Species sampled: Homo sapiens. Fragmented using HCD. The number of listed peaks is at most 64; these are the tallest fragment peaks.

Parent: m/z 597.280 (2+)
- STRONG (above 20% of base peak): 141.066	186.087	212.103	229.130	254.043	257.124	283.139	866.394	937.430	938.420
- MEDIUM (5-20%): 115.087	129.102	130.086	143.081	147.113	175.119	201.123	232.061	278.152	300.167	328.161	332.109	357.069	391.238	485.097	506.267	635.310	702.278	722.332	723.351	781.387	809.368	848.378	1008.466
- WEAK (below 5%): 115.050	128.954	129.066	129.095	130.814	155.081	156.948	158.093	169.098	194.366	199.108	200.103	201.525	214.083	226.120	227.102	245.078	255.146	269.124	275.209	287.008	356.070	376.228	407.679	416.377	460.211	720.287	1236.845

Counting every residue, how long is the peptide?
Residues: 13.

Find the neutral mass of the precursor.
By the relation M = (m/z − 1.00728) × 2, M is 1192.545 Da.

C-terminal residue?
It is lysine (K).

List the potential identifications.
1. GGAAAGSSEDLMK (probable)

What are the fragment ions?
115.050: b2
115.087: int. AA-CO
129.066: int. GA
129.102: y1-H2O
130.086: y1-NH3
143.081: int. AA
147.113: y1
158.093: a3
186.087: b3
200.103: int. GAA
229.130: a4
245.078: int. ED
257.124: b4
278.152: y2
300.167: a5
328.161: b5
332.109: int. SED
391.238: y3
460.211: y9-H2O^2
506.267: y4
635.310: y5
722.332: y6
809.368: y7
848.378: y8-H2O
866.394: y8
937.430: y9
1008.466: y10

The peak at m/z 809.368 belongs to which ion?
Assignment for m/z 809.368: y7, i.e. the last 7 residues (SSEDLMK), charge 1+.

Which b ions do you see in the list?
b2, b3, b4 and b5.

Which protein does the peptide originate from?
ADP-ribosylation factor-binding protein GGA1 (GGA1, Q9UJY5), residues 238 to 250.